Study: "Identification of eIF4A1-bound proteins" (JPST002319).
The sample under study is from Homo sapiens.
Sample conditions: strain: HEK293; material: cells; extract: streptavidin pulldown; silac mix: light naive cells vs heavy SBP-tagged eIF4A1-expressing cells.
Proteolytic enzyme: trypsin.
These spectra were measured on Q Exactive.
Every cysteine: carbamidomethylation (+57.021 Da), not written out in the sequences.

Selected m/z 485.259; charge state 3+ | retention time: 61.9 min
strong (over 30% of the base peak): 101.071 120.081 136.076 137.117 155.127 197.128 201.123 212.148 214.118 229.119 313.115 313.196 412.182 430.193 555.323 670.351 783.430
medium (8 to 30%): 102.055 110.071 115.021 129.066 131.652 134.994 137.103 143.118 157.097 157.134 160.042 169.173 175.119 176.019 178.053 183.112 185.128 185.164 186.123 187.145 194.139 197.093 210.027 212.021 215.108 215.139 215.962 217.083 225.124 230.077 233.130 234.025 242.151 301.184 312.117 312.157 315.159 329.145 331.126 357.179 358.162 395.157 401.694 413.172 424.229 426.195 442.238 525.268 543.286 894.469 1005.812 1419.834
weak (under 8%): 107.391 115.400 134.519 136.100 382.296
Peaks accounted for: 155.127 y1 +K[Label:13C(6)15N(2)]; 212.148 y2 +G; 313.196 y3 +T; 442.238 y4 +E; 555.323 y5 +L; 670.351 y6 +D; 783.430 y7 +I; 214.118 b2 +VN; 329.145 b3 +D; 430.193 b4 +T; 137.117 y1-H2O; 194.139 y2-H2O; 424.229 y4-H2O; 894.469 y8-NH3; 197.093 b2-NH3; 312.117 b3-NH3; 412.182 b4-H2O; 525.268 b5-H2O; 186.123 a2; 313.115 int(NDT-H2O); 331.126 int(NDT); 357.179 int(QID); 358.162 int(DLE); 101.071 immonium Q; 102.055 immonium E
Top candidate: VNDTIQIDLETGK[Label:13C(6)15N(2)] (high)
Mods: a heavy SILAC label on K13
Monoisotopic mass: 1452.7551 Da
Intensity explained: 52%
Cleavages seen: 10 of 12
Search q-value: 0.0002
Source protein: Small ribosomal subunit protein eS4, X isoform (RPS4X, P62701)
Precursor neutral mass: 1452.755 Da
Order taken from the database: V1-N2, I5-Q6